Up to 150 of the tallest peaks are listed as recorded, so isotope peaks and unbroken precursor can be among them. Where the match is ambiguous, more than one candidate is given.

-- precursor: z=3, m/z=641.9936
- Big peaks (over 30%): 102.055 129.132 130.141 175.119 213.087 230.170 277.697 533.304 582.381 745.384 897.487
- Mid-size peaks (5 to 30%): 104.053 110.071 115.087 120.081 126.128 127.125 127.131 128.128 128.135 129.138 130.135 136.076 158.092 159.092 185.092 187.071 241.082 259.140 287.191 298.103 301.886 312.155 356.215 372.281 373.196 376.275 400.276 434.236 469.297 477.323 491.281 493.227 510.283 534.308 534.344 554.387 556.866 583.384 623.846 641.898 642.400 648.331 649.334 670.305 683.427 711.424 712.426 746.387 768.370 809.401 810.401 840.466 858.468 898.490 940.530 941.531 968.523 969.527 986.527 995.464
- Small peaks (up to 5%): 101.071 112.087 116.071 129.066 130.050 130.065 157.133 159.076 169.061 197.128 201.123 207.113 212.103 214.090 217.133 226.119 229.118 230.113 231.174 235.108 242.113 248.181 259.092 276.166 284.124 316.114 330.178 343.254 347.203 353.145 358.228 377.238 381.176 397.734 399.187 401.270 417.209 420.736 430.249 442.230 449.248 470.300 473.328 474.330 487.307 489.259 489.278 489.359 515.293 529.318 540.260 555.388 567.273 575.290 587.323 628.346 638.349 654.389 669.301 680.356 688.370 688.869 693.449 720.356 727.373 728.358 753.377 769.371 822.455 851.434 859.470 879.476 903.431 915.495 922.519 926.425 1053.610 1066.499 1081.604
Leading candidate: [TMT6plex]-GIS[Phospho]LEEGALPDVSATR
Estimated confidence: confident
Chemical formula: C76[13C]4H136N20[15N]O31P | Calculated monoisotopic mass: 1922.9553 Da | Precursor mass error: +1.9 ppm | Bond coverage: 15 of 15 | Source protein: Xin actin-binding repeat-containing protein 1 (Xirp1, O70373) | Taxon: Mus musculus | Order taken from the database: none
Explained peaks:
- internal GA-CO, 101.071
- E immonium, 102.055
- R-NH3 immonium, 112.087
- reporter, 126.128
- reporter, 127.125
- reporter, 127.131
- reporter, 128.128
- reporter, 128.135
- internal GA, 129.066
- reporter, 129.132
- reporter, 129.138
- reporter, 130.135
- reporter, 130.141
- y1-NH3, 158.092
- internal SA, 159.076
- internal EG-H2O, 169.061
- y1, 175.119
- internal PD-CO, 185.092
- internal EG, 187.071
- internal PD, 213.087
- internal PD isotope, 214.090
- whole tag, 230.170
- whole tag isotope, 231.174
- internal EE-H2O, 241.082
- internal EE, 259.092
- y2-NH3, 259.140
- y2, 276.166
- b1, 287.191
- internal EEG-H2O, 298.103
- internal PDV, 312.155
- internal EEG, 316.114
- y3-NH3, 330.178
- y3, 347.203
- a2, 372.281
- y7^2+, 373.196
- internal PDVS, 399.187
- b2, 400.276
- y4-NH3, 417.209
- y8-H2O^2+, 420.736
- y4, 434.236
- b3-H3PO4, 469.297
- b3-H3PO4 isotope, 470.300
- y5-H2O, 515.293
- y5, 533.304
- y5 isotope, 534.308
- b3, 567.273
- b4-H3PO4, 582.381
- b4-H3PO4 isotope, 583.384
- y6, 648.331
- y6 isotope, 649.334
- b4, 680.356
- b5-H3PO4, 711.424
- b5-H3PO4 isotope, 712.426
- y7-H2O, 727.373
- y7-NH3, 728.358
- y7, 745.384
- y7 isotope, 746.387
- b5, 809.401
- b5 isotope, 810.401
- b6-H3PO4, 840.466
- y8, 858.468
- y8 isotope, 859.470
- b7-H3PO4, 897.487
- b7-H3PO4 isotope, 898.490
- b8-H3PO4, 968.523
- b8-H3PO4 isotope, 969.527
- y10, 986.527
- b7, 995.464
- b8, 1066.499
- b9-H3PO4, 1081.604

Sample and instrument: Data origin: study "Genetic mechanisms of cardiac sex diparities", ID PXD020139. Sample: Mus musculus. Recorded for this sample: material: heart; mixed conditions: sexes and strains or genotypes in one TMT set; fraction: 3. Cleavage enzyme: trypsin. Data were collected with HCD fragmentation on Q Exactive HF.